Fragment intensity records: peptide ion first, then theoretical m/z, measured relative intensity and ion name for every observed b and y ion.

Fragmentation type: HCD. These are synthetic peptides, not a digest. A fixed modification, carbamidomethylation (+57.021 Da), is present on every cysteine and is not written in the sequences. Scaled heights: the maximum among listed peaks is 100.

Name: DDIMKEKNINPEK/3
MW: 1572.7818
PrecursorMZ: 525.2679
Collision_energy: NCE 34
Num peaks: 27
147.113 81 y1
187.108 5 y3++
231.061 72 b2
244.129 7 y4++
276.155 14 y2
300.671 2 y5++
344.145 35 b3
357.693 1 y6++
373.208 100 y3
475.186 4 b4
486.261 10 y8++
487.251 49 y4
487.734 8 b8++
544.276 4 b9++
550.309 49 y9++
600.335 18 y5
615.829 86 y10++
649.824 2 b11++
672.371 36 y11++
714.378 20 y6
729.885 11 y12++
732.323 5 b6
842.473 10 y7
860.418 3 b7
971.516 17 y8
974.461 1 b8
1099.611 4 y9

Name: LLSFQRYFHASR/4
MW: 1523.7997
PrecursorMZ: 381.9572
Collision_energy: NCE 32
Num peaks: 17
175.119 29 y1
227.175 7 b2
235.627 20 y4++
262.151 15 y2
309.161 6 y5++
333.188 55 y3
390.693 2 y6++
404.540 8 y9+++
433.551 19 y10+++
468.744 12 y7++
470.247 43 y4
471.246 11 y11+++
532.773 53 y8++
606.307 54 y9++
617.315 13 y5
649.823 100 y10++
780.379 14 y6

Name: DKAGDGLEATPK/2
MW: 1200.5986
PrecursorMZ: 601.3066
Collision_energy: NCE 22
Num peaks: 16
244.129 36 b2
244.166 35 y2
315.166 18 b3
345.213 6 y3
372.188 4 b4
416.250 10 y4
479.746 2 y10++
487.215 25 b5
543.793 47 y11++
545.293 6 y5
657.320 4 b7
715.398 29 y7
786.363 10 b8
830.425 7 y8
887.447 42 y9
958.484 100 y10

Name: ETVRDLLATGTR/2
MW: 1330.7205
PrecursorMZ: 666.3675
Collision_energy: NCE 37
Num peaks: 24
175.119 80 y1
231.098 25 b2
276.167 9 y2
330.166 2 b3
333.188 18 y3
357.693 2 b6++
414.235 2 b7++
434.236 29 y4
449.753 2 b8++
486.267 23 b4
501.788 12 y9++
505.273 73 y5
551.322 11 y10++
601.294 43 b5
601.846 70 y11++
618.357 68 y6
714.378 27 b6
731.441 88 y7
827.462 41 b7
846.468 100 y8
898.499 45 b8
999.547 16 b9
1056.568 21 b10
1157.616 16 b11

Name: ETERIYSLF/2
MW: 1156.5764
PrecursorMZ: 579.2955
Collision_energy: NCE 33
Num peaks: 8
166.086 100 y1
279.170 23 y2
516.241 9 b4
629.325 9 b5
792.389 23 b6
879.421 98 b7
927.493 9 y7
992.505 60 b8